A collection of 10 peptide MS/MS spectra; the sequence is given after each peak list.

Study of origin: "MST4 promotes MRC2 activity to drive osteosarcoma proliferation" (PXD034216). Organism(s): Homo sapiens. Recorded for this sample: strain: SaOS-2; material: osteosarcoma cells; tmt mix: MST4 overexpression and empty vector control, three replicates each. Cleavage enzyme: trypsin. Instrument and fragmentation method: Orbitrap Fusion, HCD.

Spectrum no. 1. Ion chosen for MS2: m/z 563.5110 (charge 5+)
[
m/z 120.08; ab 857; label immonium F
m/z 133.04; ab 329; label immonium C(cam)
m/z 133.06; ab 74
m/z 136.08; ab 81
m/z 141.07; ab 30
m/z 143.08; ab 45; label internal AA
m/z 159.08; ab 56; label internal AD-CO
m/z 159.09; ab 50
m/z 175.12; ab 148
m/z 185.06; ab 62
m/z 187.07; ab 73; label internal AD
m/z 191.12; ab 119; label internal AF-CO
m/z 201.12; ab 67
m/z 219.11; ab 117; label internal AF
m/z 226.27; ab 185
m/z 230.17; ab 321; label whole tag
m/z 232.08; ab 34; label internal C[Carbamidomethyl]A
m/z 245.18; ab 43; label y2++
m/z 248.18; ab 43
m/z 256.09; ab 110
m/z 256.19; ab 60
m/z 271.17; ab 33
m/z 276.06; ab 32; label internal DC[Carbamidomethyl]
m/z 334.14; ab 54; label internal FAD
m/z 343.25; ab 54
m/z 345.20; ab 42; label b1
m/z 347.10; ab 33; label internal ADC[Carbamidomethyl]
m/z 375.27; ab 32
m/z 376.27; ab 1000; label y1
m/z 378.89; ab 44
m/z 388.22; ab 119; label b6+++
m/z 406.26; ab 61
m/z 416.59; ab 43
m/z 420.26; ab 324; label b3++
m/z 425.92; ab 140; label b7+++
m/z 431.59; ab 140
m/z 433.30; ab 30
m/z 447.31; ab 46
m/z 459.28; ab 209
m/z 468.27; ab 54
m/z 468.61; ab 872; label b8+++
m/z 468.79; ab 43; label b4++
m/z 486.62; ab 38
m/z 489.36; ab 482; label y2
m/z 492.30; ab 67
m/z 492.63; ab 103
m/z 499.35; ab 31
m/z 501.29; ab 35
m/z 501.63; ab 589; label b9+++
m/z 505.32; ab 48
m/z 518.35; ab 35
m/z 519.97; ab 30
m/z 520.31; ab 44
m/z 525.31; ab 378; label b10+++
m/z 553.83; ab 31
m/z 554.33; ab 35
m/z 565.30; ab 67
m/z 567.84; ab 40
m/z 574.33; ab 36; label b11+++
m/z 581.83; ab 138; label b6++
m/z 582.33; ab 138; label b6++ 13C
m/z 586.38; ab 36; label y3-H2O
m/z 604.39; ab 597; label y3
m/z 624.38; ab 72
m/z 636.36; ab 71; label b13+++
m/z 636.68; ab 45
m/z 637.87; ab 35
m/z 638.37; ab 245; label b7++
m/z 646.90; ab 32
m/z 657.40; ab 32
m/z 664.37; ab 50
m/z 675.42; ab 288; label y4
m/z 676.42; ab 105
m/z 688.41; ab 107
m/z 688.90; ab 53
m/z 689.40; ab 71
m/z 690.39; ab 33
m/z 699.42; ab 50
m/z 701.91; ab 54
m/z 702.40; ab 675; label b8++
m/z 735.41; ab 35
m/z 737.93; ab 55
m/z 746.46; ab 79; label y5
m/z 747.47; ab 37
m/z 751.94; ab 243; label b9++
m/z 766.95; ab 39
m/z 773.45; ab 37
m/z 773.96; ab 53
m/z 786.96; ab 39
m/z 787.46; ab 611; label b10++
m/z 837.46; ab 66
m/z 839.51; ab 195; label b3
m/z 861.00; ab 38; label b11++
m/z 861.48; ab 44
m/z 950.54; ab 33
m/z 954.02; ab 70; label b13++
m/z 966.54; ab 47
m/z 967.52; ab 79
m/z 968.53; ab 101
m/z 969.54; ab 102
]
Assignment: [TMT6plex]-DK[TMT6plex]HPPELQVAFADC[Carbamidomethyl]AADIK[TMT6plex] via the M+1 peak
Confidence in the match: confident, 99%
Molecular formula: C117[13C]12H205N28[15N]3O36S | Theoretical neutral mass: 2811.5198 Da

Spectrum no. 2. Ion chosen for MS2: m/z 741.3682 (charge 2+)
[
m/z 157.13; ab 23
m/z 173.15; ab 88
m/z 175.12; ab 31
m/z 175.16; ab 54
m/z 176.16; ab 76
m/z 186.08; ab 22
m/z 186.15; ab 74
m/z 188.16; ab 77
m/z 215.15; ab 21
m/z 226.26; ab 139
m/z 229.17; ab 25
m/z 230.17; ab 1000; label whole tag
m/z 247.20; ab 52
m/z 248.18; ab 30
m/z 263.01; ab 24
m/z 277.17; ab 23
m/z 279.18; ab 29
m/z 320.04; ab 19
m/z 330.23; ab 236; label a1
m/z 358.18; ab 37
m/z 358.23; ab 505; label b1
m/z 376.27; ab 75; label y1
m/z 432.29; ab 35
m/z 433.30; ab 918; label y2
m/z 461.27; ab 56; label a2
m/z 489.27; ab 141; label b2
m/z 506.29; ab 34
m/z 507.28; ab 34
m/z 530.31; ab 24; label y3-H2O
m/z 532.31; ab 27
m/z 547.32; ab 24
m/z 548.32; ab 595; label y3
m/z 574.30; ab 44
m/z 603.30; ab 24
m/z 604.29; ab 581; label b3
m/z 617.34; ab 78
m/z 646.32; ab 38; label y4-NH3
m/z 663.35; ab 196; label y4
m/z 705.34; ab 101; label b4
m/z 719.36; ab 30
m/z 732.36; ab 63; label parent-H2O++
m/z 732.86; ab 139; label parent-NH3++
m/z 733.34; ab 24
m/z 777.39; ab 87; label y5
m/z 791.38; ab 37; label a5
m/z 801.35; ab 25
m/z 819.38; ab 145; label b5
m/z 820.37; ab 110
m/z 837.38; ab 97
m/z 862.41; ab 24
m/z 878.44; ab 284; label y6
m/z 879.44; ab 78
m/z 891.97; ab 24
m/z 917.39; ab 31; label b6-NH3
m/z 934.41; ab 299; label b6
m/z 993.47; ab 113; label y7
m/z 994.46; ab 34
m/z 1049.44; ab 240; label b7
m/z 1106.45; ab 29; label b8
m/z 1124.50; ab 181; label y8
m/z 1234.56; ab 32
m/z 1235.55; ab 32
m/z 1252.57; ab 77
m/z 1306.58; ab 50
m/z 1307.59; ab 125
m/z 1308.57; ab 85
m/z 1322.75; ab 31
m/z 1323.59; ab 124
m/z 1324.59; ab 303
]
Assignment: [TMT6plex]-QMDTNN[Deamidated]DGK[TMT6plex]
Confidence in the match: confident, 99%
Molecular formula: C54[13C]8H102N14[15N]2O23S | Theoretical neutral mass: 1480.7234 Da | Mass error: -1.0 ppm

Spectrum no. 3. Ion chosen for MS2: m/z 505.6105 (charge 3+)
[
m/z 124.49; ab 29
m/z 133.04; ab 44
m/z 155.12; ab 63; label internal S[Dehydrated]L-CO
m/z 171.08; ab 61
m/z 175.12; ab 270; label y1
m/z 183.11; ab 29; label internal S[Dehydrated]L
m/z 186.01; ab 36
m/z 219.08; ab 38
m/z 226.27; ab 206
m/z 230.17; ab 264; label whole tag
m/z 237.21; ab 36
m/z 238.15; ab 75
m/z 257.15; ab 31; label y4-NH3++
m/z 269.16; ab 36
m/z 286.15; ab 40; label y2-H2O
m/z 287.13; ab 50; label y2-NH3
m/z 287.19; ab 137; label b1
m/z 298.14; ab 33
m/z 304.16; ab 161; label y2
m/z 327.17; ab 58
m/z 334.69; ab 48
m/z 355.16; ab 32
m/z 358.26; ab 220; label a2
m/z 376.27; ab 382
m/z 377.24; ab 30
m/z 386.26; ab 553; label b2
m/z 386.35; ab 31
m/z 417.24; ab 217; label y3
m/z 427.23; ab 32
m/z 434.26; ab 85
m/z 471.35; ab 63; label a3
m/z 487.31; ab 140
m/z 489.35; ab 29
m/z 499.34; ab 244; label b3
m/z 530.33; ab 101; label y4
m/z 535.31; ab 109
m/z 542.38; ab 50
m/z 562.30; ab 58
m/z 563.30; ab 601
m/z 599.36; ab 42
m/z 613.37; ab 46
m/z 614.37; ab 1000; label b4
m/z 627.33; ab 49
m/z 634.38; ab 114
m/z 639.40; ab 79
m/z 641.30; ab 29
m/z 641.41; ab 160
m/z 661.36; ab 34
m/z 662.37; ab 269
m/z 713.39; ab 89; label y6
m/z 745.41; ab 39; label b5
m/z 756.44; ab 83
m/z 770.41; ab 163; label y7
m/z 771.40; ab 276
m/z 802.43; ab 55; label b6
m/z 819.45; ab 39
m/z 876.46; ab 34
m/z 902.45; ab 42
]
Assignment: [TMT6plex]-GVIDMGNS[Dehydrated]LIER
Confidence in the match: probable, 90%
Molecular formula: C62[13C]4H112N17[15N]O20S | Theoretical neutral mass: 1513.8126 Da | Mass error: -1.9 ppm

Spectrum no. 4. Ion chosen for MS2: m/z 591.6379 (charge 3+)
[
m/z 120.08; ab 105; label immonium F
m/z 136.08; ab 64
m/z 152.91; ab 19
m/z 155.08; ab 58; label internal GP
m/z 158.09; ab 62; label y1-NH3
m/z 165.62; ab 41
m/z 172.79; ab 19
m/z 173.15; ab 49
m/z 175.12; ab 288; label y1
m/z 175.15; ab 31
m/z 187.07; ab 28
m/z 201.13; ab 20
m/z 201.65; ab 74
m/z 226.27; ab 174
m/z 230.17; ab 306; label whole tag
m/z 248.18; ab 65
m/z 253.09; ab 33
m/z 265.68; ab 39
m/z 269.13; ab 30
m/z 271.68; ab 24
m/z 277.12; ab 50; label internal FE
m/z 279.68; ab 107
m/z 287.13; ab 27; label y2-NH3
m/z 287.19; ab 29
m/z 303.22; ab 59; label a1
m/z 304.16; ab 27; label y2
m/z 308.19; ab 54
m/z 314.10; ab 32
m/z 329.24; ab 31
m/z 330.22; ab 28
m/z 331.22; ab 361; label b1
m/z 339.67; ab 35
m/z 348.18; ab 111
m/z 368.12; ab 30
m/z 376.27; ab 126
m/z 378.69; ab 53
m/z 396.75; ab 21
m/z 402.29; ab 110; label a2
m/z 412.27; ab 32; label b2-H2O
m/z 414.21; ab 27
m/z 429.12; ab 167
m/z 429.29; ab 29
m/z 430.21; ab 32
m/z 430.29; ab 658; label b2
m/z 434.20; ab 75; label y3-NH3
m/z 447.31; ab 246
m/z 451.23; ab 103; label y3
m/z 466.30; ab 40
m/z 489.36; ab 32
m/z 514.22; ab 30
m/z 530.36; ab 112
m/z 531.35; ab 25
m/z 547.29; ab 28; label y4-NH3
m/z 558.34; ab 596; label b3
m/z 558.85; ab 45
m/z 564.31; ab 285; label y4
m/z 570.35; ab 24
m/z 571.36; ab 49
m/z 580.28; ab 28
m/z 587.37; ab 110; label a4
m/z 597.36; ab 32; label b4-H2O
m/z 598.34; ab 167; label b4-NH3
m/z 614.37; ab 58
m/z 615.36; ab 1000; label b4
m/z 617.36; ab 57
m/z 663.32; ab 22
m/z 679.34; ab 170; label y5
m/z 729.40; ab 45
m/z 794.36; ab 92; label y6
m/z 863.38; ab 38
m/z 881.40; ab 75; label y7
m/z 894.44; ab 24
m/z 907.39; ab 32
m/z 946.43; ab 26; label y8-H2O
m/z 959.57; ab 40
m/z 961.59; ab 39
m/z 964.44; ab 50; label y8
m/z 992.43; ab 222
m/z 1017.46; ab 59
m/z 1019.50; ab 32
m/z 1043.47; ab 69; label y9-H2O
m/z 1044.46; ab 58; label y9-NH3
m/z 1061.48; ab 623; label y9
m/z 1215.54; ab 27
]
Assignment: [TMT6plex]-TVQGPPT[Dehydrated]SDDIFER
Confidence in the match: probable, 85%
Molecular formula: C75[13C]4H122N19[15N]O26 | Theoretical neutral mass: 1771.8944 Da | Mass error: -1.4 ppm

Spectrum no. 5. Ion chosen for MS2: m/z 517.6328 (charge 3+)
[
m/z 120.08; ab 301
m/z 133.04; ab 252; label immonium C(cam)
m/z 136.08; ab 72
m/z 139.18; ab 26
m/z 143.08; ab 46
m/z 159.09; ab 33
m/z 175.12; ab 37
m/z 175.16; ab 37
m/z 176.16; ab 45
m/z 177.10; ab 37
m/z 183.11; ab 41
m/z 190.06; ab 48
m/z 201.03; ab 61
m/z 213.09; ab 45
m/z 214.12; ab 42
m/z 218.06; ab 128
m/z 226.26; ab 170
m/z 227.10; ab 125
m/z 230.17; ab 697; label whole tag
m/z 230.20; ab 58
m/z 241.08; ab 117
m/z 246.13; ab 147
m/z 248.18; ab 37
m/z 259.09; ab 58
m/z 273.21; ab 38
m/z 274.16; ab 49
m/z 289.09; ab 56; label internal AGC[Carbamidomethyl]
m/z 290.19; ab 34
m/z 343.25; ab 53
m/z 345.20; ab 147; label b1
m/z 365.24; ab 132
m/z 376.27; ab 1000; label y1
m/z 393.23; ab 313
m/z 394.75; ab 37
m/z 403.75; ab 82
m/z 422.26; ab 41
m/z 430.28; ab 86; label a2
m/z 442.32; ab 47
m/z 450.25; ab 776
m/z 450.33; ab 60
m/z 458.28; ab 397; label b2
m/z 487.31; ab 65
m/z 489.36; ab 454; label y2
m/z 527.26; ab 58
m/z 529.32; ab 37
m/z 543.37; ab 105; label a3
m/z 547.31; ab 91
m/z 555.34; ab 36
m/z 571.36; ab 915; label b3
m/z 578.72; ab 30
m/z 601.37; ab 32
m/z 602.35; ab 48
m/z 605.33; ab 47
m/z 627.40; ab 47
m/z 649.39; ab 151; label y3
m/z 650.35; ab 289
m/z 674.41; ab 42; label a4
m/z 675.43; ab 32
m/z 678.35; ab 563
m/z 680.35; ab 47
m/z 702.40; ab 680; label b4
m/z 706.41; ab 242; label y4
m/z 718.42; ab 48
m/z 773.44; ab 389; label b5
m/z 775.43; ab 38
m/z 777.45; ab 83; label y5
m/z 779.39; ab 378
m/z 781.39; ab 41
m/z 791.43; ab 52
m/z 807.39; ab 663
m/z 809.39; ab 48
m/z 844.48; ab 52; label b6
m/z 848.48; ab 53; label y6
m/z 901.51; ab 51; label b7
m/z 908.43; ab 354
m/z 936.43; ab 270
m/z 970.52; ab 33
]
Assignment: [TMT6plex]-DLLMAAGC[Carbamidomethyl]IK[TMT6plex] via the M+1 peak
Confidence in the match: confident, 99%
Molecular formula: C62[13C]8H122N14[15N]2O18S2 | Theoretical neutral mass: 1548.8774 Da

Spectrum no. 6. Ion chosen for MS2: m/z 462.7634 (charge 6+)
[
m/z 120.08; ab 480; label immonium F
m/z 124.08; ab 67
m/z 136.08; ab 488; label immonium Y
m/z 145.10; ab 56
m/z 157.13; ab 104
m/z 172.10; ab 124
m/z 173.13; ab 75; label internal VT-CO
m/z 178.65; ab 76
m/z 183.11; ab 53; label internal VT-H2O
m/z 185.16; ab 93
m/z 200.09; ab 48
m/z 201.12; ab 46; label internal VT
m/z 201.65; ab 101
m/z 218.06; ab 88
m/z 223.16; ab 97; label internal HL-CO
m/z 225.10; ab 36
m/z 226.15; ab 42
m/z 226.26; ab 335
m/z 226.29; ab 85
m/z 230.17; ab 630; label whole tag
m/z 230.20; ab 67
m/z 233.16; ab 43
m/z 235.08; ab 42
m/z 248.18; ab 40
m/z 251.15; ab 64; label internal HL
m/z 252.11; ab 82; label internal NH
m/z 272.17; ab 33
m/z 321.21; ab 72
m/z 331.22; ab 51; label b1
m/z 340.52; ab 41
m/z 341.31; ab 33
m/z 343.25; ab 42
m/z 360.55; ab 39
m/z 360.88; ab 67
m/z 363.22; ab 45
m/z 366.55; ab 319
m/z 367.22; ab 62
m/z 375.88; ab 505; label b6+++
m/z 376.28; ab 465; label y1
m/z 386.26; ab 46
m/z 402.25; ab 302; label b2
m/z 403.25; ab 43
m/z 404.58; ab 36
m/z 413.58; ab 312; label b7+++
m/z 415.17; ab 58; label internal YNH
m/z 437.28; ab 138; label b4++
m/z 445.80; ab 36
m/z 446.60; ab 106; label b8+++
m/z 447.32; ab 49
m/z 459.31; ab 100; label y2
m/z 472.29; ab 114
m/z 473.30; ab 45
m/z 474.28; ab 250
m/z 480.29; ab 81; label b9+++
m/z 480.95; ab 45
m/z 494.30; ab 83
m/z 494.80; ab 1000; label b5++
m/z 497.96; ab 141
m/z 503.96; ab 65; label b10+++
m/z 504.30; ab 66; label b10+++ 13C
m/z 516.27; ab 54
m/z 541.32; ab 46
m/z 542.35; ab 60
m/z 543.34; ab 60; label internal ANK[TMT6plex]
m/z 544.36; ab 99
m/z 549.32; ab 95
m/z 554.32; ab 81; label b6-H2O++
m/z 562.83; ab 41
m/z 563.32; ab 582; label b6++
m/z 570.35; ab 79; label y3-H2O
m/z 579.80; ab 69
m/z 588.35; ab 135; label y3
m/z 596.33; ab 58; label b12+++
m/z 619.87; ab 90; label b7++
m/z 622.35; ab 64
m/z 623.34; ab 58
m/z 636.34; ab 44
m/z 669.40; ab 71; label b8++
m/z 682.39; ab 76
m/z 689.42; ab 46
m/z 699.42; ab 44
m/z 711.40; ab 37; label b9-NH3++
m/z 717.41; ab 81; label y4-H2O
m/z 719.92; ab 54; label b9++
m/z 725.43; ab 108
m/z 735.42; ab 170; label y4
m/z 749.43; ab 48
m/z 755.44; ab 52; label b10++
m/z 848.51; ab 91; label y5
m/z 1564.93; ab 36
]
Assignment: [TMT6plex]-TANK[TMT6plex]DHLVTAYNHLFET[Dehydrated]K[TMT6plex]
Confidence in the match: probable, 85%
Molecular formula: C118[13C]12H202N29[15N]3O34 | Theoretical neutral mass: 2770.5375 Da | Mass error: -0.3 ppm

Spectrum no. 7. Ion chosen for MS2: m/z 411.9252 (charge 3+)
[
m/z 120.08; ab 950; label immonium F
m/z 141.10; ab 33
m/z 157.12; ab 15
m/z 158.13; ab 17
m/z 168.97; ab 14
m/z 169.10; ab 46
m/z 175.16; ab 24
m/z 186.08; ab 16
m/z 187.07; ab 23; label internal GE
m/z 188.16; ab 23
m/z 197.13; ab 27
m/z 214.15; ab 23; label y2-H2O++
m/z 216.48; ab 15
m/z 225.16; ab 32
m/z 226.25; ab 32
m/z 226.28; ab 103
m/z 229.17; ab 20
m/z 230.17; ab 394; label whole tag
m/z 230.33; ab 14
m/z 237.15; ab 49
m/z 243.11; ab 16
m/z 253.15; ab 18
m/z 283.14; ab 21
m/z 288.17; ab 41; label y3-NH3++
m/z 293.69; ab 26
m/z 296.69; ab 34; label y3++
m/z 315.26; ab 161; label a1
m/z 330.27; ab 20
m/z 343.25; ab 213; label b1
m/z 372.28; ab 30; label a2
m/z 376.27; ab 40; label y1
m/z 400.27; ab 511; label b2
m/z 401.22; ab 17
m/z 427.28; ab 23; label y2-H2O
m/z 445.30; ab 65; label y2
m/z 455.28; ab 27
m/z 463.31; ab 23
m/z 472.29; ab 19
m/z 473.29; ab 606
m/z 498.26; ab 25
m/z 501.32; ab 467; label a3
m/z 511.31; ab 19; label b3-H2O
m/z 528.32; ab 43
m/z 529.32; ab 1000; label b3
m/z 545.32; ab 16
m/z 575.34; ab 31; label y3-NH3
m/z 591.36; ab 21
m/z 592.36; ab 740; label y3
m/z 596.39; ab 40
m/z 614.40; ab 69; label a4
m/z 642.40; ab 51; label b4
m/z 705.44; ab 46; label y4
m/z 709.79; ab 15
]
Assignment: [TMT6plex]-IGELFS[Dehydrated]K[TMT6plex]
Confidence in the match: probable, 90%
Molecular formula: C53[13C]8H98N10[15N]2O14 | Theoretical neutral mass: 1232.7535 Da | Mass error: +0.3 ppm

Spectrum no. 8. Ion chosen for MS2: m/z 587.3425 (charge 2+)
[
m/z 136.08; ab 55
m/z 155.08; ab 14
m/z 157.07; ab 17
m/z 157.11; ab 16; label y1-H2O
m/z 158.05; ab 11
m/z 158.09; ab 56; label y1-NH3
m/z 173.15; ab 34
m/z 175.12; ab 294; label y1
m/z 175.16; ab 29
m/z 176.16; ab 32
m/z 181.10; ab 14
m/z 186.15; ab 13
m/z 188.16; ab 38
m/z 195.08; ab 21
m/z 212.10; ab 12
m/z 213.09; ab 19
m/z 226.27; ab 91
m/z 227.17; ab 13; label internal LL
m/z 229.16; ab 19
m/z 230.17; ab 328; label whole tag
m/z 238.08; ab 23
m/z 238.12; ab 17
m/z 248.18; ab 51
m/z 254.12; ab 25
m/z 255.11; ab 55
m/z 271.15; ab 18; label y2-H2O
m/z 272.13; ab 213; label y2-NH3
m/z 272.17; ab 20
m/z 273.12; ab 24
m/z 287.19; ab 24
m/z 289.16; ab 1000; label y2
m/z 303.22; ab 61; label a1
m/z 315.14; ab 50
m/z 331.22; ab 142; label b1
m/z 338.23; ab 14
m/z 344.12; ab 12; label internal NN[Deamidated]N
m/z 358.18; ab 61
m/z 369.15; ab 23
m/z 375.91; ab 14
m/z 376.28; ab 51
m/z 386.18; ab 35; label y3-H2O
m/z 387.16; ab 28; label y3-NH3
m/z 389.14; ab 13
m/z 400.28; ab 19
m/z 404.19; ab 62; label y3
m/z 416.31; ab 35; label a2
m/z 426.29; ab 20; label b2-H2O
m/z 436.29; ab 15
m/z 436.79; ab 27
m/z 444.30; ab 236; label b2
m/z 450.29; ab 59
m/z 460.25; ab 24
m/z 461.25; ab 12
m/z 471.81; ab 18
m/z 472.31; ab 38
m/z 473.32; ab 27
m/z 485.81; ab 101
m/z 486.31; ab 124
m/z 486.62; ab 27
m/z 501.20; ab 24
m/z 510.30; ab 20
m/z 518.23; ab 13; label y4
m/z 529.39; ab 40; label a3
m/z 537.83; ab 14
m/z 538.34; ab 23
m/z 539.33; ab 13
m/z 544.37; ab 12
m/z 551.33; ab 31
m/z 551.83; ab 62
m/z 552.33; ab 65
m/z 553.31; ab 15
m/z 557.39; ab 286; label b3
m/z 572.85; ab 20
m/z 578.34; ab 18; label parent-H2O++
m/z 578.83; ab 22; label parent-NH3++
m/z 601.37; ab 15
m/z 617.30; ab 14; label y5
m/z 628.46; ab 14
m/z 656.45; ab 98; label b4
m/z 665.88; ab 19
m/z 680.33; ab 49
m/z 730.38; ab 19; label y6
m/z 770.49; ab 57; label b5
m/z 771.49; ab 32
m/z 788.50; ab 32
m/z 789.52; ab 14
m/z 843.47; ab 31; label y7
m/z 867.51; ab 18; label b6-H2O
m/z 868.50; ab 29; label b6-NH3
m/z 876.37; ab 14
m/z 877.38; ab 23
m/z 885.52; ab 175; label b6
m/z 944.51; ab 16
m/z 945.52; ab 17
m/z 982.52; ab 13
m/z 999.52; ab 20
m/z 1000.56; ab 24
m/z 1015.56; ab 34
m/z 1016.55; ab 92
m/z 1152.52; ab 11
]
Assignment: [TMT6plex]-TLLVNN[Deamidated]NR
Confidence in the match: confident, 99%
Molecular formula: C47[13C]4H89N14[15N]O16 | Theoretical neutral mass: 1172.6716 Da | Mass error: -1.0 ppm

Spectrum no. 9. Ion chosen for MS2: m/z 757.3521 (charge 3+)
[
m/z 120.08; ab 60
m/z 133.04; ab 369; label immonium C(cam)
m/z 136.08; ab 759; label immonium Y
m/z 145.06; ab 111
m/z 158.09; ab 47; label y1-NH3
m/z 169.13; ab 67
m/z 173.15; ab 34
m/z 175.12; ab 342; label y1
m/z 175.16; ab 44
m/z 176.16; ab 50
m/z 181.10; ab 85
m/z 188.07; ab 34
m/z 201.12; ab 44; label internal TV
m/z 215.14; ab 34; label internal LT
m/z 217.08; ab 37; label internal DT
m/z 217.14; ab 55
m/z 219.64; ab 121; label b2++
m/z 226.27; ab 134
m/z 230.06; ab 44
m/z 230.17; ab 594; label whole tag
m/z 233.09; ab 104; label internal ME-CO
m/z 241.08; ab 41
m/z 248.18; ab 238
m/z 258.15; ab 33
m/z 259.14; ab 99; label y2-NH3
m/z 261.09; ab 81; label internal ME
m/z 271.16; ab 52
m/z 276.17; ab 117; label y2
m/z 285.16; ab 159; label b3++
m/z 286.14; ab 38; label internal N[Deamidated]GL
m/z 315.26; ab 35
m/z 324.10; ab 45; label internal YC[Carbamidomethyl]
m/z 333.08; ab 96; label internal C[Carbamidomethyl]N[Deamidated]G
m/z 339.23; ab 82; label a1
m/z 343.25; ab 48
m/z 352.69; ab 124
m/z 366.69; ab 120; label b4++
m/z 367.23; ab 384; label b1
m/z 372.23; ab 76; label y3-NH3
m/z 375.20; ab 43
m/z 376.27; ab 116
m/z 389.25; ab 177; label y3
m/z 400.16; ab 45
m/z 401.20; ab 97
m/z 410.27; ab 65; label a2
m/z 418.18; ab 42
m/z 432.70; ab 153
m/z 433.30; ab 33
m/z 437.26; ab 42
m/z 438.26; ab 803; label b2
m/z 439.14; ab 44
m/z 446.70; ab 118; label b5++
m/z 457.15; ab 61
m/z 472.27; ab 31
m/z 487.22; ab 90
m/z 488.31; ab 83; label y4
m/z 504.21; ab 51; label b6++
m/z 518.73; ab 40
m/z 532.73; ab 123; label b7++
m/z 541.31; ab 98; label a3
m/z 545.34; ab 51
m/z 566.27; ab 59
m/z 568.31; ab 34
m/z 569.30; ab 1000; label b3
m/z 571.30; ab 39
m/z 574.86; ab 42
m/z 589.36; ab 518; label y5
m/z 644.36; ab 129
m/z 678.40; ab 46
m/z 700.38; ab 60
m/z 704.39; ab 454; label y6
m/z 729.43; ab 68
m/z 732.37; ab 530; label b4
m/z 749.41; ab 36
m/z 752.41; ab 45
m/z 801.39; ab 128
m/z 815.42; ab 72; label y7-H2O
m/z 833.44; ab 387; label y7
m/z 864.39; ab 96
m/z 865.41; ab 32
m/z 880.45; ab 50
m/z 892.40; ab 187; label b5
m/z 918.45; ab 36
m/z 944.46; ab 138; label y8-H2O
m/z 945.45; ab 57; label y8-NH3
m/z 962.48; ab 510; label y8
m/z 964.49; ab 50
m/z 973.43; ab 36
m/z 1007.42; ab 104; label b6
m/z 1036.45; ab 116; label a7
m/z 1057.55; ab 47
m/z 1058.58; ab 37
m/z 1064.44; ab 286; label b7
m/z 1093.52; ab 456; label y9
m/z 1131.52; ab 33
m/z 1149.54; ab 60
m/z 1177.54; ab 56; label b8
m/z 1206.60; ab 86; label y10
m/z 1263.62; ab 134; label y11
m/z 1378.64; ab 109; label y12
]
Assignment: [TMT6plex]-HAMYC[Carbamidomethyl]N[Deamidated]GLMEEDTVLTR
Confidence in the match: confident, 99%
Molecular formula: C92[13C]4H153N24[15N]O32S3 | Theoretical neutral mass: 2269.0380 Da | Mass error: -1.6 ppm

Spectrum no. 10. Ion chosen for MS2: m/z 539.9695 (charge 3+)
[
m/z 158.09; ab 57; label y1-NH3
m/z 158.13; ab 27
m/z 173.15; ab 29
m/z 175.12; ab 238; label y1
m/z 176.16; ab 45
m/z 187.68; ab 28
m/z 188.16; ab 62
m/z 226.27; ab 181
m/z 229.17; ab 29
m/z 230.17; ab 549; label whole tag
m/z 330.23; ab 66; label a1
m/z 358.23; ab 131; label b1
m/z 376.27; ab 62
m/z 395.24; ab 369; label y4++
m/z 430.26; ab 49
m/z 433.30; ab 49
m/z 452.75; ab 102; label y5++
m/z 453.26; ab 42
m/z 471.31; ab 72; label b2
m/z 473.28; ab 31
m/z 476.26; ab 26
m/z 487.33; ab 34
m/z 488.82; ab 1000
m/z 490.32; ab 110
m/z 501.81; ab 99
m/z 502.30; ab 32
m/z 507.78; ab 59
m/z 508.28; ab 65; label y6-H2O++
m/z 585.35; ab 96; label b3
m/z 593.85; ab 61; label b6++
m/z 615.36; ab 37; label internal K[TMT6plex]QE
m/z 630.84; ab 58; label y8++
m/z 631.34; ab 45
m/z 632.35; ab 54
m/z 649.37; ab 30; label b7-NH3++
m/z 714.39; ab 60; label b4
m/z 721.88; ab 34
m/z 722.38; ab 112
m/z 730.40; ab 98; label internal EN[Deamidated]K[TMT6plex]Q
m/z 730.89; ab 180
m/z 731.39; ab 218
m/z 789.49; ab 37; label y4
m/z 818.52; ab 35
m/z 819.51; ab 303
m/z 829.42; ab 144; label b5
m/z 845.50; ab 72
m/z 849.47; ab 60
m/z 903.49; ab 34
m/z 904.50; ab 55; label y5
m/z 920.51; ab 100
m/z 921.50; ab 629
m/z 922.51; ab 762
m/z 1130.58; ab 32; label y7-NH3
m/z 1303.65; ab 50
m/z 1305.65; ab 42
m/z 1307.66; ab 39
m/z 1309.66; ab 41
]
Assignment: [TMT6plex]-QLNEN[Deamidated]K[TMT6plex]QER
Confidence in the match: confident, 99%
Molecular formula: C62[13C]8H118N18[15N]2O23 | Theoretical neutral mass: 1616.8888 Da | Mass error: -1.3 ppm